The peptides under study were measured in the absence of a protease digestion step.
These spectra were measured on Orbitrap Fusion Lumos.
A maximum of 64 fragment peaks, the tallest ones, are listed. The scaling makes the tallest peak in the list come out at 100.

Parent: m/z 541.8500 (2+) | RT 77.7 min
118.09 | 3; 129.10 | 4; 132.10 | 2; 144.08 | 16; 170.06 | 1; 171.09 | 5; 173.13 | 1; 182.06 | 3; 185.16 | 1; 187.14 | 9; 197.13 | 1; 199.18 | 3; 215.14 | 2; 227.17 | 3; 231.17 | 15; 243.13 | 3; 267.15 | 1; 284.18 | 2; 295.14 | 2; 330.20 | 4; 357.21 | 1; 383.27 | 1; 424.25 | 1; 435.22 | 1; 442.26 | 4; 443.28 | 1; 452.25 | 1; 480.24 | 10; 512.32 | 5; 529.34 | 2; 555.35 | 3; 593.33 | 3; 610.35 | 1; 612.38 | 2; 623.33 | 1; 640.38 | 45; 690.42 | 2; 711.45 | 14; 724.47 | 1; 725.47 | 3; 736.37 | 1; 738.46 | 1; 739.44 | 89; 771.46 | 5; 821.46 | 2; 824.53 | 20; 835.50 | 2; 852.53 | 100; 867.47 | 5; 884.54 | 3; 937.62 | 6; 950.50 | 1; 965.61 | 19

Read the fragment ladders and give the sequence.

The precursor ion at m/z 541.8500 carries charge 2+, so its neutral mass is 1081.685 Da.

b series, reading in from the N-terminus, initial value a proton (1.007):
b(n) 383.27: +382.26 = a gap (residues unknown)
b(n) 512.32: +129.05 = E
b(n) 640.38: +128.06 = Q
b(n) 739.44: +99.06 = V
b(n) 852.53: +113.09 = L/I
b(n) 965.61: +113.08 = L/I
Last b -> MH+ - H2O (whole peptide): 99.07 = V

Result: <gap 382.26>EQVLLV, incomplete where a mass is shown. Leu and Ile weigh the same, so both are written L.

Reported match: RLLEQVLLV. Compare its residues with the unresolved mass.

Gap 382.26 -> RLL (382.269)
The peptide's calculated mass is 1081.686 Da.

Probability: 0.98
Fragment matches: 852.53 [b7], 739.44 [b6], 640.38 [b5], 824.53 [a7], 965.61 [b8], 231.17 [y2], 711.45 [a6], 937.62 [a8], 512.32 [b4], 243.13 [LE internal], 199.18 [LL-CO internal], 227.17 [LL internal], 118.09 [y1], 835.50 [b7-NH3], 612.38 [a5], 383.27 [b3]
Further peaks fit a co-eluting peptide: TLAKYLMEL, 2+, precursor 541.30. Ions: 132.10 [y1], 215.14 [b2], 690.42 [b6], 821.46 [b7], 867.47 [y7], 950.50 [b8]